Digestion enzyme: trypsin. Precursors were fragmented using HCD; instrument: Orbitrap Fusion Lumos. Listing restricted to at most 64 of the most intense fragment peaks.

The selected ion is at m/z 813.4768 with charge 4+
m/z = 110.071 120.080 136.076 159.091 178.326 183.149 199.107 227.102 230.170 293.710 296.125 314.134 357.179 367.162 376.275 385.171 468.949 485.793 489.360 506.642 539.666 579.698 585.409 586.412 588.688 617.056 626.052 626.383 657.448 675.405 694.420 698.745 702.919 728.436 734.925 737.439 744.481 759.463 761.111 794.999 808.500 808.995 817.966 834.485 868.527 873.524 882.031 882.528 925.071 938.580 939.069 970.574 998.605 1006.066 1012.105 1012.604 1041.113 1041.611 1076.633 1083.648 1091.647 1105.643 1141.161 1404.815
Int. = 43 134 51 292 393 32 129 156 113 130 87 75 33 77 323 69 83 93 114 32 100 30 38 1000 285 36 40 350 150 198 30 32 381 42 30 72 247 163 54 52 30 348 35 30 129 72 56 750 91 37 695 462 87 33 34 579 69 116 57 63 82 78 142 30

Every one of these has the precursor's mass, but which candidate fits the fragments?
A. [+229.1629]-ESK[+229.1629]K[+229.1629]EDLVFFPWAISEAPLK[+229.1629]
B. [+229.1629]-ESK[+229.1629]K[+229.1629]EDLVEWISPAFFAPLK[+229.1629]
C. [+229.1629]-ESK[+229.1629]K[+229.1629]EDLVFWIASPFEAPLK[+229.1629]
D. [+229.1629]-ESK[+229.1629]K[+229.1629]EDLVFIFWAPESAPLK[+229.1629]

Option: D; peptide: [+229.1629]-ESK[+229.1629]K[+229.1629]EDLVFIFWAPESAPLK[+229.1629]. b and y ions that find a matching peak: 16 for A, 14 for B, 15 for C and 27 for D.

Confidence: 99%
Peaks accounted for:
376.28 → y(1) +K[+229.1629]
489.36 → y(2) +L
586.41 → y(3) +P
293.71 → y(3)(2+)
657.45 → y(4) +A
744.48 → y(5) +S
873.52 → y(6) +E
970.57 → y(7) +P
485.79 → y(7)(2+)
1041.61 → y(8) +A
817.97 → y(12)(2+)
702.92 → b(6)(2+)
468.95 → b(6)(3+)
759.46 → b(7)(2+) +L
506.64 → b(7)(3+)
809.00 → b(8)(2+) +V
539.67 → b(8)(3+)
882.53 → b(9)(2+) +F
588.69 → b(9)(3+)
939.07 → b(10)(2+) +I
626.38 → b(10)(3+)
1012.60 → b(11)(2+) +F
675.41 → b(11)(3+)
1105.64 → b(12)(2+) +W
737.44 → b(12)(3+)
1141.16 → b(13)(2+) +A
761.11 → b(13)(3+)
199.11 → internal PE-28
227.10 → internal PE
296.13 → internal PES-18
314.13 → internal PES
385.17 → internal APES
120.08 → immonium F
159.09 → immonium W
230.17 → whole tag